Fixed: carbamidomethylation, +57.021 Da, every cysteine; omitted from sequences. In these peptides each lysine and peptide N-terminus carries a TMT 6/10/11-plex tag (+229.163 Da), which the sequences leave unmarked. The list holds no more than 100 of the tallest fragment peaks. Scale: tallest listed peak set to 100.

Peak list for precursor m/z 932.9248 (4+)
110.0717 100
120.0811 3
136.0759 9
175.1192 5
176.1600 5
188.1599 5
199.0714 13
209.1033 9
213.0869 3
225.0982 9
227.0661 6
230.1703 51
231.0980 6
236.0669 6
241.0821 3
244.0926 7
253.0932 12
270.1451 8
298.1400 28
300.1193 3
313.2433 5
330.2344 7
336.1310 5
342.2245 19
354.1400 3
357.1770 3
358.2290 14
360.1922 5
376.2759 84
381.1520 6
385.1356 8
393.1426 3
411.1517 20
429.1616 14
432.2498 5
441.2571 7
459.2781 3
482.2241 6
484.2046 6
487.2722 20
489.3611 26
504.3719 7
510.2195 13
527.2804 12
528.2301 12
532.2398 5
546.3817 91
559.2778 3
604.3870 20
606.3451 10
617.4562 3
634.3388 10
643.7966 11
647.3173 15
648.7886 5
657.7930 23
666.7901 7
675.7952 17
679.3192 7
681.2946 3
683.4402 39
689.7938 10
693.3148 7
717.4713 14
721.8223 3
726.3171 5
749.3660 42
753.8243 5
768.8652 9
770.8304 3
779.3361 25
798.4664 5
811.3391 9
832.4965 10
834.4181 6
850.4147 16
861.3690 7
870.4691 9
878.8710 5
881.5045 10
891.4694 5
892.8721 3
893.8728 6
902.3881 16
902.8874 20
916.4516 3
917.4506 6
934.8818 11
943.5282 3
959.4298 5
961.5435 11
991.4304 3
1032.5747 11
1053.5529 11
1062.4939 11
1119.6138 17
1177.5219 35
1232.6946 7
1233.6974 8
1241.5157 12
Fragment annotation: 376.28 = y1 | 489.36 = y2 | 546.38 = y3 | 683.44 = y4 | 342.22 = y4 2+ | 798.47 = y5 | 559.28 = y8 2+ | 358.23 = b1 | 487.27 = b2 | 634.34 = b3 | 749.37 = b4 | 850.41 = b5 | 1241.52 = b8 | 689.79 = b9 2+ | 753.82 = b11 2+ | 811.34 = b12 2+ | 892.87 = b13 2+ | 881.50 = y6-CH4SO | 1053.55 = y8-CH4SO | 527.28 = y8-CH4SO 2+ | 679.32 = y10-NH3 2+ | 1062.49 = b7-CH4SO | 1177.52 = b8-CH4SO | 934.88 = b14-NH3 2+ | 991.43 = b15-NH3 2+ | 330.23 = a1 | 459.28 = a2 | 606.35 = a3 | 209.10 = int HA | 225.10 = int DH-CO | 244.09 = int QD | 253.09 = int DH | 357.18 = int LQD | 381.15 = int DHAG | 110.07 = H immonium | 120.08 = F immonium | 136.08 = Y immonium | 230.17 = cleaved tag
First choice: QEFDTM[Oxidation]EDHAGDYTLLQDQEGDM[Oxidation]DHGLK
Confidence: confident, 99%
Theoretical neutral mass: 3727.6660 Da
Precursor error: +1.1 ppm
Intensity explained: 58%
Bonds covered: 16 of 27
Protein match: Microtubule-associated protein tau (Mapt, P10637)
Order not shown by the fragments: M6-D8, A10-G11, T14-E20, G21-M23

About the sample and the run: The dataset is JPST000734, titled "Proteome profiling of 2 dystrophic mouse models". The sample under study is from Mus musculus. Sample conditions: strain: C57BL/6 background; material: tibialis anterior muscle; health: mixed: healthy and Duchenne muscular dystrophy models; time: 80 weeks of age; multiplexed genotypes: wild type, mdx, mdx52 (3 mice each); fraction: IEF fraction 08. Enzyme used for proteolysis: trypsin. The fragmentation method was HCD, and the measurements were made on Q Exactive.